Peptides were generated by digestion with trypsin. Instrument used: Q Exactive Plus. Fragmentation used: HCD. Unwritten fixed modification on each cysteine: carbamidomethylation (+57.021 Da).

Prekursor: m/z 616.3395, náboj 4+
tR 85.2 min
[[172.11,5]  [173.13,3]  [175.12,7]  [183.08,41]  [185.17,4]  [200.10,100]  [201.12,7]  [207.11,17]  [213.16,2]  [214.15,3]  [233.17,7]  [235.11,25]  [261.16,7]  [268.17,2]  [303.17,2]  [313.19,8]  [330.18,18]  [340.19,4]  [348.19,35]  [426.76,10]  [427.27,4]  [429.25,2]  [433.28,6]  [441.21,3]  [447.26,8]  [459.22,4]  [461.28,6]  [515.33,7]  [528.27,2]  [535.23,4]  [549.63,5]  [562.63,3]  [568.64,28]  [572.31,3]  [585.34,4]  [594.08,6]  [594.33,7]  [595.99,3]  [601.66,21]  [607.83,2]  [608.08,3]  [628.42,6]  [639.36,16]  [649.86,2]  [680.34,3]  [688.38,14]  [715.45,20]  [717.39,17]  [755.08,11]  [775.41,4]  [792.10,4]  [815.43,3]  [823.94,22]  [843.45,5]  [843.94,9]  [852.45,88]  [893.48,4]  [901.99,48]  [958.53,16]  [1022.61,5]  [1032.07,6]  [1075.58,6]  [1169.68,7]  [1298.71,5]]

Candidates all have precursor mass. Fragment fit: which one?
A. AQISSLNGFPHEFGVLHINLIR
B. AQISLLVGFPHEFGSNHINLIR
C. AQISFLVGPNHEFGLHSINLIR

Option C: AQISFLVGPNHEFGLHSINLIR. Number of matched b and y ions: 10 for A, 10 for B and 25 for C.

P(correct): 99%
Fragment ions:
m/z 172.11: a2
m/z 173.13: int IS-CO
m/z 175.12: y1
m/z 183.08: b2-NH3
m/z 185.17: int LV-CO
m/z 200.10: b2
m/z 201.12: int IS
m/z 207.11: int SF-CO
m/z 213.16: int LV
m/z 233.17: int FL-CO
m/z 235.11: int SF
m/z 261.16: int FL
m/z 313.19: b3
m/z 330.18: int ISF-H2O
m/z 348.19: int ISF
m/z 426.76: y7(2+)
m/z 447.26: int SFLV
m/z 461.28: int ISFL
m/z 515.33: y4
m/z 549.63: y14(3+)
m/z 568.64: y15(3+)
m/z 585.34: y10(2+)
m/z 601.66: y16(3+)
m/z 628.42: y5
m/z 639.36: y17(3+)
m/z 649.86: y11(2+)
m/z 688.38: y18(3+)
m/z 715.45: y6
m/z 717.39: y19(3+)
m/z 755.08: y20(3+)
m/z 775.41: y13(2+)
m/z 815.43: y14-NH3(2+)
m/z 823.94: y14(2+)
m/z 843.45: y15-H2O(2+)
m/z 843.94: y15-NH3(2+)
m/z 852.45: y15(2+)
m/z 893.48: y16-NH3(2+)
m/z 901.99: y16(2+)
m/z 958.53: y17(2+)
m/z 1022.61: y9
m/z 1032.07: y18(2+)
m/z 1075.58: y19(2+)
m/z 1169.68: y10